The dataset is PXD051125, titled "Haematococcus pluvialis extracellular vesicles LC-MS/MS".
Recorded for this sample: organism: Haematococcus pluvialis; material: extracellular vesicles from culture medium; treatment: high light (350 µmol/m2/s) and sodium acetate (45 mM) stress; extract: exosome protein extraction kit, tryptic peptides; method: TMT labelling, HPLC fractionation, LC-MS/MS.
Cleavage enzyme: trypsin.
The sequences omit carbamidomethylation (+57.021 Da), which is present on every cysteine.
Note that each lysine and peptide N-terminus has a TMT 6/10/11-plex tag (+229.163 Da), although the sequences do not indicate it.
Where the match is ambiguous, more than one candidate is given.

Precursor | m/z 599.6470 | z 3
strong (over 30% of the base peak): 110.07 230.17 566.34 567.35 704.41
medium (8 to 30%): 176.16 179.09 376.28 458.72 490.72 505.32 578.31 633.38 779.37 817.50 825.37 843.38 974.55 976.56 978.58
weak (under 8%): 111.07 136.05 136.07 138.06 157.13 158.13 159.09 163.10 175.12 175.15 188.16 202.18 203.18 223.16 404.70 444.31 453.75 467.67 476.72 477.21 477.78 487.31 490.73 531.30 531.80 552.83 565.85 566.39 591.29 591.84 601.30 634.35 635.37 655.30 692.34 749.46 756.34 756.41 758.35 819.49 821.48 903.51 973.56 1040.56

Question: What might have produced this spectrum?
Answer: YM(ox)DTSHLAQEK (99%)

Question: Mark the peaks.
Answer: 376.28: y(1), 505.32: y(2), 633.38: y(3), 704.41: y(4), 817.50: y(5), 477.78: y(6)^2, 655.30: b(3), 756.34: b(4), 843.38: b(5), 490.72: b(6)^2, 487.31: y(2)-H2O, 591.29: b(3)-CH4SO, 692.34: b(4)-CH4SO, 779.37: b(5)-CH4SO, 825.37: b(5)-H2O, 578.31: p-CH4SO^3, 110.07: immonium H, 136.07: immonium Y, 230.17: tag ion

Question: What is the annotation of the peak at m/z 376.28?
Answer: m/z 376.28, ion y(1), the last residue (K), charge 1+.

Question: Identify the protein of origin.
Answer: carotenoid 9,10-dioxygenase (HaLaN_23989, A0A6A0A1Y9, Haematococcus lacustris), residues 72 to 82.

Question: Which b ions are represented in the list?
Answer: b3, b4, b5 and b6.

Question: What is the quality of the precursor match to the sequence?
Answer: The deviation from the calculated m/z of 599.6466 is +0.6 ppm.